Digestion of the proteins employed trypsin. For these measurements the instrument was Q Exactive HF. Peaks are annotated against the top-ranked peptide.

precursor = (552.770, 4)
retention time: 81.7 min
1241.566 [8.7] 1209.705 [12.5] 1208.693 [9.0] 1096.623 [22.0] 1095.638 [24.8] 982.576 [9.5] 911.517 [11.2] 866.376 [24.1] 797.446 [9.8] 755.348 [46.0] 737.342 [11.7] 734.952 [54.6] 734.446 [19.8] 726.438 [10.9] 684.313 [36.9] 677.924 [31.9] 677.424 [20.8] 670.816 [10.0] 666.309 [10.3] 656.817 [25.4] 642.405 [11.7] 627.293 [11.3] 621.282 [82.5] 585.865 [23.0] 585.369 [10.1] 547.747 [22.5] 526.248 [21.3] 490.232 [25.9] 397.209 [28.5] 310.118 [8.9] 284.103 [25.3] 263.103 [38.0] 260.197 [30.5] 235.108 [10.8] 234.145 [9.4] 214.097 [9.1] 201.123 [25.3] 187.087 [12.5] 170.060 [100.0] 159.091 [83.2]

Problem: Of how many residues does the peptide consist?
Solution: 19 residues long.

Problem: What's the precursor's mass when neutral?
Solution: Evaluating 4 × (m/z − 1.00728) gives 2207.051 Da.

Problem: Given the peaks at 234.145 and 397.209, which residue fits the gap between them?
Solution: For a gap of 163.064, the match is tyrosine (Y), with residue mass 163.063.

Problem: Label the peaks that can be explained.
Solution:
234.145: y2+
397.209: y3+
526.248: y4+
627.293: y5+
684.313: y6+
755.348: y7+
263.103: b2+
490.232: b8++
1241.566: b10+
621.282: b10++
670.816: b11++
666.309: y6-H2O+
737.342: y7-H2O+
235.108: a2+

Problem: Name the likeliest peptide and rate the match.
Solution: FDITDLHHFDVLAGTEYSK
Confidence: almost certain, 99%